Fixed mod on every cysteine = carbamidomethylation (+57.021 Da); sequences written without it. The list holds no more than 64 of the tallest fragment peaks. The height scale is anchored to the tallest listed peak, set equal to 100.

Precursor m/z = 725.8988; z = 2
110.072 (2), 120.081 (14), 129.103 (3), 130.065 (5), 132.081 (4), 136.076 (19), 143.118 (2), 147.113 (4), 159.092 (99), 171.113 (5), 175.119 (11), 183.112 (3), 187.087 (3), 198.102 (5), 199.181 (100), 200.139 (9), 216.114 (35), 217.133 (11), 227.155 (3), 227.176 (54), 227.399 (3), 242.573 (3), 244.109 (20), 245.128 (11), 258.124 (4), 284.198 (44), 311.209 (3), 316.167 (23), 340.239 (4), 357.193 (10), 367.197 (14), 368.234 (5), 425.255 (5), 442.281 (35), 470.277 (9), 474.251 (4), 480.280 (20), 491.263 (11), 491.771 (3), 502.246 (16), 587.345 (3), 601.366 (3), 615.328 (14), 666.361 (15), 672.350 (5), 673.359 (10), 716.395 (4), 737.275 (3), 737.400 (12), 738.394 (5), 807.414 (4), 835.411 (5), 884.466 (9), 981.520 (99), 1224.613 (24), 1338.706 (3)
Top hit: ILGWPFAWLGYK (high)
Molecular formula: C76H103N15O14
Mass error: +1.5 ppm
Share of listed intensity explained: 87%
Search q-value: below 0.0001
Taxon: Paracoccus denitrificans
Measured neutral mass: 1449.783 Da
Order taken from the database: G10-Y11
Peak assignments: 147.113 = y1; 367.197 = y3; 480.280 = y4; 666.361 = y5; 737.400 = y6; 884.466 = y7; 981.520 = y8; 491.263 = y8++; 1224.613 = y10; 227.176 = b2; 284.198 = b3; 470.277 = b4; 129.103 = y1-H2O; 199.181 = a2; 442.281 = a4; 143.118 = internal LG-CO; 171.113 = internal LG; 216.114 = internal GW-CO; 217.133 = internal PF-CO; 244.109 = internal GW; 245.128 = internal PF; 258.124 = internal AW; 316.167 = internal PFA; 357.193 = internal LGW; 502.246 = internal WPFA; 615.328 = internal PFAWL; 672.350 = internal PFAWLG; 120.081 = immonium F; 136.076 = immonium Y; 159.092 = immonium W

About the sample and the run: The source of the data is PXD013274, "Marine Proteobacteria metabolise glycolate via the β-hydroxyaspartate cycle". Sampled organism(s): Paracoccus denitrificans PD1222. Experimental condition: strain: PD1222; material: cells; time: mid-exponential phase; extract: SDS lysate, tryptic peptides (SP3). Proteolysis: trypsin. Measured on Q Exactive.